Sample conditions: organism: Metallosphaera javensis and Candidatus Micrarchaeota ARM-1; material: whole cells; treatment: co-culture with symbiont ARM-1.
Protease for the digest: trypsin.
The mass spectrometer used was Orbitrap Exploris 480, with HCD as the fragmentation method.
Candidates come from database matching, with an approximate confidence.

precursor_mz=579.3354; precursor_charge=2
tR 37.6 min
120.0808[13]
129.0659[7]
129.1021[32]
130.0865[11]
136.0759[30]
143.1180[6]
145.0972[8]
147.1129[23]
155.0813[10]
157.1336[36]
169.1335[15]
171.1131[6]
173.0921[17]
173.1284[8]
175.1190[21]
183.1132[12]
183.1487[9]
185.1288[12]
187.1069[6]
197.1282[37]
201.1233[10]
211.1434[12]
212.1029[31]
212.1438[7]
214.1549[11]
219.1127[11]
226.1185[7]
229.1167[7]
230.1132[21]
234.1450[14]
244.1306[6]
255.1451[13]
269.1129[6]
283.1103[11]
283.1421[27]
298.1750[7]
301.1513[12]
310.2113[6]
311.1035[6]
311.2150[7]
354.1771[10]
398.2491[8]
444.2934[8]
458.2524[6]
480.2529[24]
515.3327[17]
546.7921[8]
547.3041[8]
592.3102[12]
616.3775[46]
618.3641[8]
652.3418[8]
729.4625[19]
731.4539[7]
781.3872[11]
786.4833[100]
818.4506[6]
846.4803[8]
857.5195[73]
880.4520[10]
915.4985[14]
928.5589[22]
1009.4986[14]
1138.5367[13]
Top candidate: GATAAGLTAAVVR (0.99)
Modified residues: none | Monoisotopic mass: 1156.6564 Da | Share of listed intensity explained: 47% | Bond coverage: 9 of 12 | Precursor neutral mass: 1156.656 Da | Order not fixed by the main ion series: G1-A2, A10-V12
Annotated peaks: 786.4833 is y8 | 857.5195 is y9 | 616.3775 is y6 | 212.1029 is b3-H2O | 283.1421 is b4-H2O | 928.5589 is y10 | 230.1132 is b3 | 175.1190 is y1 | 729.4625 is y7 | 173.0921 is internal AT | 515.3327 is y5 | 301.1513 is b4 | 155.0813 is internal AT-H2O | 354.1771 is b5-H2O | 444.2934 is y4 | 145.0972 is internal AT-CO | 226.1185 is internal ATA-H2O | 129.0659 is b2 | 143.1180 is internal GL-CO | 171.1131 is internal GL | 244.1306 is internal ATA
Probably mixed in: ALEADVEEVEYREGK (3+), giving 147.1129 is y1 | 185.1288 is b2 | 652.3418 is y5 | 781.3872 is y6 | 880.4520 is y7 | 1009.4986 is y8 | 1138.5367 is y9